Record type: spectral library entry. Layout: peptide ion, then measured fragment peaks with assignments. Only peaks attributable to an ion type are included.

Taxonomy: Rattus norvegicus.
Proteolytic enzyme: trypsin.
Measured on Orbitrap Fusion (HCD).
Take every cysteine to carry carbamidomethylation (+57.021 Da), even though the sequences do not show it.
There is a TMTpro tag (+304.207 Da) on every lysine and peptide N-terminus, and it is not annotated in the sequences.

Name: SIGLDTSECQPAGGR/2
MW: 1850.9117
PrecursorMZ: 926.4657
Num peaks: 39
141.1024 6 internal-PA-CO
158.0927 9 y1-NH3
169.0973 5 internal-PA
175.1193 15 y1
226.1190 5 internal-QP
272.1358 4 y3-NH3
283.1403 8 internal-PAGG
289.0968 9 internal-CQ
289.1622 5 y3
305.2147 11 cleaved tag
343.1729 4 y4-NH3
364.2516 10 a1
392.2468 50 b1
440.2260 20 y5-NH3
457.2523 38 y5
477.3365 9 a2
487.3199 6 b2-H2O
505.3304 11 b2
562.3528 21 b3
568.2843 5 y6-NH3
585.3118 7 y6
647.4415 7 a4
675.4375 8 b4
728.3141 6 y7-NH3
745.3417 32 y7
790.4639 25 b5
874.3851 4 y8
891.5112 4 b6
961.4179 8 y9
978.5426 5 b7
1044.4509 4 y10-H2O
1045.4404 6 y10-NH3
1062.4646 100 y10
1089.5732 3 b8-H2O
1107.5883 6 b8
1177.4908 7 y11
1290.5697 6 y12
1347.5975 17 y13
1460.6779 10 y14
Match confidence: very high